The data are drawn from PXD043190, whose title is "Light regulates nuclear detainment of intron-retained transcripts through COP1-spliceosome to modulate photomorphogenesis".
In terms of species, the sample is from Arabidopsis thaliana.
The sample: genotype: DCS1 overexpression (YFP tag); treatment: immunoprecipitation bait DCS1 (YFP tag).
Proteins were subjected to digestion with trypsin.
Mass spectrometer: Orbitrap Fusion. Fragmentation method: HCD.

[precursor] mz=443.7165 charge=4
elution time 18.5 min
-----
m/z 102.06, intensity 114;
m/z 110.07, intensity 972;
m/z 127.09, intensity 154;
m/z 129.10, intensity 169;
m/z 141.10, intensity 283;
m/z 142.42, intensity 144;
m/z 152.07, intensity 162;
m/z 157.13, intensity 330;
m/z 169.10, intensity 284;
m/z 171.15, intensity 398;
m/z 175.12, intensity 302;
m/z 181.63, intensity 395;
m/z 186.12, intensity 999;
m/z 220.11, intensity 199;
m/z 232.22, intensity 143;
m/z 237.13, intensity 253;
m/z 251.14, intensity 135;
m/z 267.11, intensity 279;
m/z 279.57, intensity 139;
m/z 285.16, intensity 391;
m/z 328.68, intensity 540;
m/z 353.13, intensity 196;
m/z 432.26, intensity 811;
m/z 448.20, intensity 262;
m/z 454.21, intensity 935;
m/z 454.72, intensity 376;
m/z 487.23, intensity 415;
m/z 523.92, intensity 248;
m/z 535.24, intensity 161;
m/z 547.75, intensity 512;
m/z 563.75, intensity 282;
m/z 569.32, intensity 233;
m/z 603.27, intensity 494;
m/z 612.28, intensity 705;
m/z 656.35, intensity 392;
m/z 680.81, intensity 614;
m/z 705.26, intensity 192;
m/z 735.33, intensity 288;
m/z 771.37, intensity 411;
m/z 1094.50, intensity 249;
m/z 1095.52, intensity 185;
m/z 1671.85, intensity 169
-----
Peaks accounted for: y1 +R (175.12) | y4 +GSI (432.26) | y5 +H (569.32) | y5 2+ (285.16) | y6 +S (656.35) | y6 2+ (328.68) | y7 +D (771.37) | y8 2+ +H (454.72) | y10 +GE (1094.50) | y10 2+ (547.75) | y11 2+ +E (612.28) | y12 2+ +H (680.81) | y12 3+ (454.21) | y13 3+ +V (487.23) | y11-H2O 2+ (603.27) | a2 (186.12) | int VH (237.13) | int HE (267.11) | immonium E (102.06) | immonium H (110.07)
Interpretation: NVVVHEGEHDSHGSIR
Assignment confidence: firm, 99%
Modifications: none; Formula: C73H114N26O26; Theoretical neutral mass: 1770.8398 Da; Mass error: -1.6 ppm; Explained intensity: 67%; Cleavages seen: 10 of 15; Protein's organism: Arabidopsis thaliana; Termini: one end was not made by the enzyme